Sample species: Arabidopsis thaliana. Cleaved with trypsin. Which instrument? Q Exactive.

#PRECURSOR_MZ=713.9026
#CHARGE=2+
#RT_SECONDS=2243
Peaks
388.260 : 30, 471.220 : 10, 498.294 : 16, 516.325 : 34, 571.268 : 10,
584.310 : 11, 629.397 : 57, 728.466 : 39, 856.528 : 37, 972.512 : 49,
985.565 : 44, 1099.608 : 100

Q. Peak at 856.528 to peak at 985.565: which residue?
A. Gap of 129.037 observed, consistent with residue mass 129.043 for glutamate (E).

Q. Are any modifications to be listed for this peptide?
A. No, none to report.

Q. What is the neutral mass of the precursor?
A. Subtract 1.00728 from the m/z and multiply the result by 2: 1425.791 Da.

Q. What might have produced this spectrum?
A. DVLNEQVLQLQK
Posterior probability: 99%

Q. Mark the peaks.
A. 629.397 (y5); 728.466 (y6); 856.528 (y7); 985.565 (y8); 1099.608 (y9); 571.268 (b5); 471.220 (NEQV internal)